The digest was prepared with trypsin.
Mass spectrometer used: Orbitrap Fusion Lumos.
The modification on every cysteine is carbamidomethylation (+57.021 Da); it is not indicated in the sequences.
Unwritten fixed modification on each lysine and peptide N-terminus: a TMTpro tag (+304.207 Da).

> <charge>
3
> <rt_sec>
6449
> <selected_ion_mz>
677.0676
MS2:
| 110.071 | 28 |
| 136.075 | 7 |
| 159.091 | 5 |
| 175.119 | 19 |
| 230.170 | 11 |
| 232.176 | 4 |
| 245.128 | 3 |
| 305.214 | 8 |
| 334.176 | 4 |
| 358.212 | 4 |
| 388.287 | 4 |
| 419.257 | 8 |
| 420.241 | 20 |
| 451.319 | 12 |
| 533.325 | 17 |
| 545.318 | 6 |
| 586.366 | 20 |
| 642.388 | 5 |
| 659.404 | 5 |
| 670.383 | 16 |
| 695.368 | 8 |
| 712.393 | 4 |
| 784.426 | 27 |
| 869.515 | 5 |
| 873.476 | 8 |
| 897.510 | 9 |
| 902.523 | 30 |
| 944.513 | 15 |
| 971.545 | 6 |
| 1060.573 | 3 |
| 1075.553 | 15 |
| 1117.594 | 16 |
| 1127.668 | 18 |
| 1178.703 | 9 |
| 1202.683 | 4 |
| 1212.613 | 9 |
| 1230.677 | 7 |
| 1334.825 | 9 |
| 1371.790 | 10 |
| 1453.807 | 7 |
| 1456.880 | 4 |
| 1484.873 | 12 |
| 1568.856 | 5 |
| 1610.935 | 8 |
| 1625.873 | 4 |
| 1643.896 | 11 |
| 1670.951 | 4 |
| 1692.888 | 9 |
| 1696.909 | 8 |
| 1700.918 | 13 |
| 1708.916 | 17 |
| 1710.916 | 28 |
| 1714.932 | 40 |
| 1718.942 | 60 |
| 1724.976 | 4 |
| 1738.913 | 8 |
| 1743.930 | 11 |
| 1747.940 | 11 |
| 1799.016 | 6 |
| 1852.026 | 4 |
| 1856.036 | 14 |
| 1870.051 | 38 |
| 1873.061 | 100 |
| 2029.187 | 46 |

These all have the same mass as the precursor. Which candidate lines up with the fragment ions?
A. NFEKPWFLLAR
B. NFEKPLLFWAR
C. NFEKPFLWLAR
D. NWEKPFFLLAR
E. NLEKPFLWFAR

C: NFEKPFLWLAR. Ion matches (b and y): 8 for A, 7 for B, 11 for C, 4 for D and 3 for E.

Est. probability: 99%
Ion assignments: 159.091 -> imm. W, 175.119 -> y1, 305.214 -> whole tag, 419.257 -> b1, 545.318 -> y4, 659.404 -> y8-NH3++, 695.368 -> b3, 902.523 -> y7, 1127.668 -> b4, 1334.825 -> y8, 1371.790 -> b6, 1456.880 -> a7, 1484.873 -> b7, 1610.935 -> y10, 1670.951 -> b8, 2029.187 -> precursor